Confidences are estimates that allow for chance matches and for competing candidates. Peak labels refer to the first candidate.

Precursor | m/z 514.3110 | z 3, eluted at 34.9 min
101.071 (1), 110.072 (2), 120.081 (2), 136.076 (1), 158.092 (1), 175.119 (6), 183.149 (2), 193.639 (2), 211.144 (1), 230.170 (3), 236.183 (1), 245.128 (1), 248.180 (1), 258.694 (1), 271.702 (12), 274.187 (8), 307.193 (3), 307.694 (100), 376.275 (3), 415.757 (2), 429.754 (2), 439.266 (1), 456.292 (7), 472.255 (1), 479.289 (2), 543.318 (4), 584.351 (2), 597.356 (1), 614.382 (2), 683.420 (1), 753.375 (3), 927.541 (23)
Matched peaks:
* 175.12 = y1 +R
* 456.29 = y4 +PIA
* 584.35 = y5 +Q
* 683.42 = y6 +V
* 927.54 = y8 +PF
* 193.64 = b1^2 +[+229.1629]-R
* 614.38 = b3 +LD
* 307.69 = b3^2
* 429.75 = b5^2 +PF
* 479.29 = b6^2 +V
* 543.32 = b7^2 +Q
* 158.09 = y1-NH3
* 439.27 = y4-NH3
* 597.36 = b3-NH3
* 183.15 = internal PI-CO
* 211.14 = internal PI
* 245.13 = internal PF
* 472.26 = internal PFVQ
* 101.07 = imm. Q
* 120.08 = imm. F
* 230.17 = intact tag
Leading candidate: [+229.1629]-RLDPFVQPIAR (confidence 99%)
Monoisotopic mass: 1539.9088 Da | Precursor error: +1.5 ppm | Cleavages seen: 6 of 10 | Residues the ladder does not order: L2-D3, P4-F5, P8-A10

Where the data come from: Species sampled: Oceanidesulfovibrio marinus. Experimental condition: run type: fraction series; strain: CS1; material: cells. The protease used was trypsin. Which instrument and fragmentation? Q Exactive Plus and HCD.